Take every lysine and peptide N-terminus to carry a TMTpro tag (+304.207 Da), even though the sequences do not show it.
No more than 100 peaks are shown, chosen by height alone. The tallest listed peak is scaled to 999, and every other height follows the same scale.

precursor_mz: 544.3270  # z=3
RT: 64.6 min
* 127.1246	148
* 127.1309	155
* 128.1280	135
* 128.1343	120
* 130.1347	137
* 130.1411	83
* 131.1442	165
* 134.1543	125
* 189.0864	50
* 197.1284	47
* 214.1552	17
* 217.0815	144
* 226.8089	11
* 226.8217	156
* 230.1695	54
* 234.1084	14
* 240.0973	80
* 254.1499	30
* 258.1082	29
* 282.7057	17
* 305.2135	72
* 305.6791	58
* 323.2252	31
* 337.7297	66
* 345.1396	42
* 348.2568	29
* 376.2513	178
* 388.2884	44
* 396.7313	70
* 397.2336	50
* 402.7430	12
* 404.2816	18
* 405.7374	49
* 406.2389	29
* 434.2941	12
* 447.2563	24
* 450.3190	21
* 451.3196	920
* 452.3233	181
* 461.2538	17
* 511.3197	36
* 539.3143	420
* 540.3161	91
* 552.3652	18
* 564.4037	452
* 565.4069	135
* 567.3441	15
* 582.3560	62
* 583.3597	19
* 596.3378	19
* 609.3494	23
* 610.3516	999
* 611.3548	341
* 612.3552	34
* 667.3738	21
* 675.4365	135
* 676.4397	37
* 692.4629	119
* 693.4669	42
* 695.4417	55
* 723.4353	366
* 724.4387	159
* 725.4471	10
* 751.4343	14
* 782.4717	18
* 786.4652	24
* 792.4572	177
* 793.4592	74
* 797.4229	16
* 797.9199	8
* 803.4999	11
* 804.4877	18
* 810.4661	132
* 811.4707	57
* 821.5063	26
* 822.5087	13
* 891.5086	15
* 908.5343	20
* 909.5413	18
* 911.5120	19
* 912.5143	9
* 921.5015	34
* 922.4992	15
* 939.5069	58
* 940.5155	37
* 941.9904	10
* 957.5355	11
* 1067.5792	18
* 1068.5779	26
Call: AYALSEQLK
Assignment confidence: secure
Runners-up: none close
Elemental formula: C62[13C]14H125N13[15N]4O21 | Calculated mass: 1629.9587 Da | Explained intensity: 87% | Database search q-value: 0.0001
Marked peaks:
127.1246: reporter
127.1309: reporter
128.1280: reporter
128.1343: reporter
130.1347: reporter
130.1411: reporter
131.1442: reporter
134.1543: reporter
189.0864: int(SE-CO)
217.0815: int(SE)
240.0973: int(EQ-H2O)
258.1082: int(EQ)
282.7057: y2²⁺
305.2135: tag ion
345.1396: int(SEQ)
348.2568: a1
376.2513: b1
402.7430: y4-NH3²⁺
434.2941: y1-NH3
451.3196: y1
452.3233: y1 M+1
539.3143: b2
540.3161: b2 M+1
564.4037: y2
565.4069: y2 M+1
582.3560: a3
583.3597: a3 M+1
610.3516: b3
611.3548: b3 M+1
612.3552: b3 M+2
675.4365: y3-NH3
676.4397: y3-NH3 M+1
692.4629: y3
693.4669: y3 M+1
695.4417: a4
723.4353: b4
724.4387: b4 M+1
725.4471: b4 M+2
782.4717: a5
792.4572: b5-H2O
793.4592: b5-H2O M+1
803.4999: y4-H2O
810.4661: b5
811.4707: b5 M+1
821.5063: y4
822.5087: y4 M+1
891.5086: y5-NH3
908.5343: y5
909.5413: y5 M+1
911.5120: a6
912.5143: a6 M+1
921.5015: b6-H2O
922.4992: b6-H2O M+1
939.5069: b6
940.5155: b6 M+1

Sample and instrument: Peptides were produced with trypsin as the protease. What were the spectra measured on? Orbitrap Fusion Lumos.